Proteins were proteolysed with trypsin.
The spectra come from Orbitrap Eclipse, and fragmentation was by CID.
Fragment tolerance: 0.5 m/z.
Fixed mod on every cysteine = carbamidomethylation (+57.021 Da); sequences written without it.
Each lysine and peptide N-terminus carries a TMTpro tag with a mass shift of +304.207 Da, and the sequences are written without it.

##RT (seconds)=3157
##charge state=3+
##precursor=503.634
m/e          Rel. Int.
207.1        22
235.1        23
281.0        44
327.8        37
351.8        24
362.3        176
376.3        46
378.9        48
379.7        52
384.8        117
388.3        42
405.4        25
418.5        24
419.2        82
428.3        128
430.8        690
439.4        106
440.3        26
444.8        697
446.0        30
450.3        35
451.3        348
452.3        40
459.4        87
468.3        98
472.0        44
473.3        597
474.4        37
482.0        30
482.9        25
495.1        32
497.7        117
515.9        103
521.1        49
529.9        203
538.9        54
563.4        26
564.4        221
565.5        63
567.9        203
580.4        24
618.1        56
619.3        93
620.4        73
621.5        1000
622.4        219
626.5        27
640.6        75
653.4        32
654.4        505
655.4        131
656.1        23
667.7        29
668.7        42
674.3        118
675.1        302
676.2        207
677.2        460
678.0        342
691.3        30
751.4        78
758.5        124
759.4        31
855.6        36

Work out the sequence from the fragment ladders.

Given a precursor m/z of 503.634 and a charge of 3+, the neutral mass equals 1507.880 Da.

Here is the y series, read from the C-terminus and starting from water plus a proton (19.018):
y1 451.3: +432.3 = K(+304.21)
y2 564.4: +113.1 = L/I
y3 621.5: +57.1 = G
y4 758.5: +137.0 = H
y5 855.6: +97.1 = P
Beyond the last y ion, up to the whole peptide (MH+): 653.3 = a gap, perhaps W + Y, after taking off the terminal +304.21

From a start of one proton (1.007), the b ions read from the N-terminal end:
b1 468.3: +467.3 = Y with the terminal +304.21
b2 654.4: +186.1 = W
b3 751.4: +97.0 = P

So the match is YWPHGLK, and its mass works out to 1507.880 Da. The ladders do not distinguish L from I.

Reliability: 99%
Interpreted peaks:
mz,ion
621.5,y3
444.8,b4(2+)
473.3,b5(2+)
654.4,b2
451.3,y1
564.4,y2
622.4,y3 13C
529.9,b6(2+)
655.4,b2 13C
428.3,y5(2+)
758.5,y4
497.7,parent-H2O(3+)
468.3,b1
751.4,b3
565.5,y2 13C
379.7,y4(2+)
452.3,y1 13C
855.6,y5
759.4,y4 13C